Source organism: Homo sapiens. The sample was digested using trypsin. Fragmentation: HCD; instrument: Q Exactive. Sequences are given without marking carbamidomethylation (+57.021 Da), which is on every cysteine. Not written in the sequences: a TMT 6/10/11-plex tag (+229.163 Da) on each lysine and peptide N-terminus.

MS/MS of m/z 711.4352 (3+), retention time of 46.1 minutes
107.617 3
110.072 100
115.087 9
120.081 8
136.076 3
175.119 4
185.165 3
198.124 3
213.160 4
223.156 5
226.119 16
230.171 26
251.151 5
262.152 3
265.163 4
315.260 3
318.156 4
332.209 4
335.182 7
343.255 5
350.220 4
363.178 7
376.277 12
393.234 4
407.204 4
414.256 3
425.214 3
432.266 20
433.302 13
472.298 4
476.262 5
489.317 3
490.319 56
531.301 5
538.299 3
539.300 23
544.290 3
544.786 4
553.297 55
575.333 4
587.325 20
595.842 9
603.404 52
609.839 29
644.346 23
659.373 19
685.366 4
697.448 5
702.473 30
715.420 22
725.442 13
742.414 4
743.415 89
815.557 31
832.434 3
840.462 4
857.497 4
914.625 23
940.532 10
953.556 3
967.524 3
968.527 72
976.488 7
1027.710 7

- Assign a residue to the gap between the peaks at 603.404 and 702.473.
  The residue mass of valine (V) is 99.068, which matches the gap of 99.069.

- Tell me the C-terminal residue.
  Residue: lysine (K).

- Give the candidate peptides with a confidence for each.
  IEDGVPQHLVLVLGGK (near certain)

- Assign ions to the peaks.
  immonium H: 110.072
b5: 743.415
b7: 968.527
y3: 490.319
b8²⁺: 553.297
y4: 603.404
y6: 815.557
y5: 702.473
b9²⁺: 609.839
cleaved tag: 230.171
y7: 914.625
b4: 644.346
a5: 715.420
b3: 587.325
b10²⁺: 659.373
internal-PQ: 226.119
y2: 433.302
y1: 376.277
a7: 940.532
y8: 1027.710
internal-PQH: 363.178
internal-HL-CO: 223.156
internal-HL: 251.151
internal-PQHL: 476.262
b1: 343.255
internal-LV: 213.160
b2: 472.298
b8-NH3²⁺: 544.786
internal-HLV: 350.220
internal-PQHLV: 575.333
b6: 840.462
internal-PQ-CO: 198.124
b8-H2O²⁺: 544.290
internal-LV-CO: 185.165
a1: 315.260